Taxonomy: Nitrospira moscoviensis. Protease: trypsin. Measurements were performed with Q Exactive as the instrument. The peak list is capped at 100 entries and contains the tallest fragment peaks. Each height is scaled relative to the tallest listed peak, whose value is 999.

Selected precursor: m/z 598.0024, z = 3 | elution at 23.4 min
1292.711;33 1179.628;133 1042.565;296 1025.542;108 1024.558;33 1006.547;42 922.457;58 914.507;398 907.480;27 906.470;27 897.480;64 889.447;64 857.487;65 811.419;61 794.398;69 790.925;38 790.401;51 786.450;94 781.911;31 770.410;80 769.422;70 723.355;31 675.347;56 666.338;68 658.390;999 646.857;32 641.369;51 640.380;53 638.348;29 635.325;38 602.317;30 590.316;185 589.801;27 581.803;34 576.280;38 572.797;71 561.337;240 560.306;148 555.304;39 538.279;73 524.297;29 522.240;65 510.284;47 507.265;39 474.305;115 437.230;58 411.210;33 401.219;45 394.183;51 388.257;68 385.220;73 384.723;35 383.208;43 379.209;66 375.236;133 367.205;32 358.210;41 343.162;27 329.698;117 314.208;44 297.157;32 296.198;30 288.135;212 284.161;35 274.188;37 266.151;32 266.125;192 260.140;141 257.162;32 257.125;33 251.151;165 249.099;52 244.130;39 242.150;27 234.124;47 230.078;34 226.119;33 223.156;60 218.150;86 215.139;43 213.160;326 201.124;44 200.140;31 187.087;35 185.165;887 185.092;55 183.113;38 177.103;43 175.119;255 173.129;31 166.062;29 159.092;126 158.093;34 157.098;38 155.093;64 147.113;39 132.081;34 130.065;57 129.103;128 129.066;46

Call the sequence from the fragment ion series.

At charge 3+, a precursor m/z of 598.0024 gives a neutral mass of 1790.985 Da.

y series (read from the C-terminus; start 19.018, water plus a proton):
y1 175.119: +156.101 = R
y2 274.188: +99.069 = V
y3 375.236: +101.048 = T
y4 474.305: +99.069 = V
y5 561.337: +87.032 = S
y6 658.390: +97.053 = P
y7 786.450: +128.060 = Q
y8 857.487: +71.037 = A
y9 914.507: +57.020 = G
y10 1042.565: +128.058 = Q
y11 1179.628: +137.063 = H
y12 1292.711: +113.083 = L/I
The last y ion falls 499.28 short of MH+, which corresponds to a gap, left open

b series from the N-terminal end, starting value H+ (1.007):
b2 213.160: +212.153 = maybe L/I + V; order not shown
b3 314.208: +101.048 = T
b 1006.547: +692.339 = a gap, left open

The complement of y 1292.711 lies 186.08 from b 314.208: W

So far the sequence reads <212.153>TWLHQGAQPSVTVR, with masses in place of the unread parts. Each L may be isoleucine.

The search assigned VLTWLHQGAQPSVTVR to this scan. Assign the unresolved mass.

Gap 212.153 -> VL (212.152)
Calculated mass 1790.979 Da; observed 1790.985 Da.

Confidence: secure
Peak identities: 129.07 [int(GA)]; 157.10 [int(PS-CO)]; 158.09 [y1-NH3]; 159.09 [imm W]; 173.13 [int(VT-CO)]; 175.12 [y1]; 183.11 [int(VT-H2O)]; 185.09 [int(PS)]; 185.17 [a2]; 201.12 [int(VT)]; 213.16 [b2]; 215.14 [int(LT)]; 223.16 [int(LH-CO)]; 226.12 [int(QP)]; 251.15 [int(LH)]; 257.13 [int(QGA)]; 257.16 [y2-NH3]; 260.14 [int(TW-CO)]; 266.13 [int(HQ)]; 266.15 [int(PSV-H2O)]; 274.19 [y2]; 284.16 [int(PSV)]; 288.14 [int(TW)]; 296.20 [b3-H2O]; 297.16 [int(AQP)]; 314.21 [b3]; 329.70 [y6(2+)]; 358.21 [y3-NH3]; 375.24 [y3]; 379.21 [int(LHQ)]; 383.21 [int(LTW-H2O)]; 384.72 [y7-H2O(2+)]; 394.18 [int(HQGA)]; 401.22 [int(LTW)]; 437.23 [int(WLH)]; 474.31 [y4]; 538.28 [int(TWLH)]; 561.34 [y5]; 581.80 [y11-NH3(2+)]; 590.32 [y11(2+)]; 638.35 [y12-NH3(2+)]; 640.38 [y6-H2O]; 641.37 [y6-NH3]; 646.86 [y12(2+)]; 658.39 [y6]; 769.42 [y7-NH3]; 781.91 [y14-NH3(2+)]; 786.45 [y7]; 857.49 [y8]; 897.48 [y9-NH3]; 914.51 [y9]; 1006.55 [b9]; 1024.56 [y10-H2O]; 1025.54 [y10-NH3]; 1042.57 [y10]; 1179.63 [y11]; 1292.71 [y12]
Probable co-eluting peptide: GFDKQVDVKETGSVIQVGDGIAK, charge 4, m/z 598.32; its peaks: 147.11 [y1]; 218.15 [y2]; 388.26 [y4]; 560.31 [y6]; 576.28 [b5]; 675.35 [b6]; 889.45 [b8]